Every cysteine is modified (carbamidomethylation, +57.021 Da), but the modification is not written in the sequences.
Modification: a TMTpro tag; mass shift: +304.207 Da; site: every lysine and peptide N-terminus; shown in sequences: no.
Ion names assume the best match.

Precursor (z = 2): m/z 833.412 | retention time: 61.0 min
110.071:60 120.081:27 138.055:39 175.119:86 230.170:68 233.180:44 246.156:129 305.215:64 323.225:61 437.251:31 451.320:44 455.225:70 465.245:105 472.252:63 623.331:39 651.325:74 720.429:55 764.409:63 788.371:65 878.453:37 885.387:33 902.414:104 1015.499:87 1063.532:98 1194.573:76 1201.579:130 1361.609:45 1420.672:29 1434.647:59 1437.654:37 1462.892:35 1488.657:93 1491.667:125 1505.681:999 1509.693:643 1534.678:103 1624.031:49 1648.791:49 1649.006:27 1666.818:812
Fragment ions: 175.119 -> y1 +R, 246.156 -> y2 +A, 472.252 -> y4 +PE, 788.371 -> y8, 902.414 -> y9 +N, 1015.499 -> y10 +L, 1201.579 -> y11 +W, 465.245 -> b1 +C, 651.325 -> b2 +W, 764.409 -> b3 +L, 878.453 -> b4 +N, 1063.532 -> b7 +GGA, 1194.573 -> b8 +M, 1420.672 -> b10 +PE, 455.225 -> y4-17, 885.387 -> y9-17, 437.251 -> a1, 623.331 -> a2, 305.215 -> whole tag
What it could be:
  CWLNGGAMPEAR [high]
Mods: only the fixed ones
Formula: C65[13C]7H113N19[15N]2O20S2
Calculated mass: 1664.8088 Da
Bonds covered: 8 of 11
Protein's organism: Rattus norvegicus
Measured neutral mass: 1664.809 Da

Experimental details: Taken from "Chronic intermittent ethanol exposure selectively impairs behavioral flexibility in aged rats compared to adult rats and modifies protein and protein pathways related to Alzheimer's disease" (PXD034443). Taxon: Rattus norvegicus. The sample: material: hippocampus; time: aged (70 weeks old at start); tmt mix: ethanol gavage and water gavage rats; fraction: 7. Digestion was done with trypsin. Data were collected on Q Exactive HF.